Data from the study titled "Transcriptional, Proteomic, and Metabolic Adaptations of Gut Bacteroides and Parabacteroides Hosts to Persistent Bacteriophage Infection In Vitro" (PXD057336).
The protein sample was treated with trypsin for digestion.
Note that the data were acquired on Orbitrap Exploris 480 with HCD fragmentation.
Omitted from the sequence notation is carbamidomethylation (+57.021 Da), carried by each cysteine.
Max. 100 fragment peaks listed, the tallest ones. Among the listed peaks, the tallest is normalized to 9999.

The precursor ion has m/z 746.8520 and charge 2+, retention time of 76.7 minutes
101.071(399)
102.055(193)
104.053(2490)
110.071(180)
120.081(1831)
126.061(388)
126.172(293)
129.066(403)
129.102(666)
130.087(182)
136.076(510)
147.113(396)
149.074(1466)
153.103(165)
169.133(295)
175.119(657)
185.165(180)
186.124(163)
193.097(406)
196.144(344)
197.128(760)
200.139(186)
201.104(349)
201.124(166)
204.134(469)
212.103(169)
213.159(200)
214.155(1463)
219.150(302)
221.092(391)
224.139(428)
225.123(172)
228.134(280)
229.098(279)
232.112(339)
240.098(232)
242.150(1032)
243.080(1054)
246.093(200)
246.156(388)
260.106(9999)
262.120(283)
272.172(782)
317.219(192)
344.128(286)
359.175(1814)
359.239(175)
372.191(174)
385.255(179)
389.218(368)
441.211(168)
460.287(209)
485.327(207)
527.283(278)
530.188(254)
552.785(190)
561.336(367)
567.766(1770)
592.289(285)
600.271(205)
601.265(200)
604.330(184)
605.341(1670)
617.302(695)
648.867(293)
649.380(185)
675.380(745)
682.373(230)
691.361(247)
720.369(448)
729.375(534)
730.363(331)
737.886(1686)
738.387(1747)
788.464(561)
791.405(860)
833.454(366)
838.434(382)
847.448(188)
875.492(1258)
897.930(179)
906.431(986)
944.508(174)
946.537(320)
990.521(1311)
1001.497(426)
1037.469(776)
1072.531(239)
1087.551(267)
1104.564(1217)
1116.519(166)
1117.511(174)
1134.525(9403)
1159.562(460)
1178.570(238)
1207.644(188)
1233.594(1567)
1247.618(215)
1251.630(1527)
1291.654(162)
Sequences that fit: {"MQVPMDADGYIPR": "99%"}
Theoretical neutral mass: 1491.6850 Da
Labelled peaks: b2 260.11, y10 1134.53, immonium M 104.05, b3 359.18, y10²⁺ 567.77, y5 605.34, y11 1233.59, b2-NH3 243.08, y8 906.43, y7 791.41, y2 272.17, y9 1037.47, internal-VP 197.13, y11²⁺ 617.30, y1 175.12, immonium Y 136.08, y6 720.37, internal-GY-CO 193.10, immonium Q 101.07, internal-GY 221.09, internal-PM-CO 201.10, a2 232.11, internal-VP-CO 169.13, internal-PMD 344.13, internal-QV 228.13, internal-PM 229.10, internal-PMDAD 530.19, internal-QV-CO 200.14, y3 385.26, y10-H2O 1116.52
Probable co-eluting peptide: QLFNDSLNTTLAR, charge 2, m/z 746.89; its peaks: b2 242.15, y2 246.16, y3 359.24, b3 389.22, y4 460.29, y5 561.34, y6 675.38, y7 788.46, y8 875.49, y9 990.52, y10 1104.56, b11 1247.62, y11 1251.63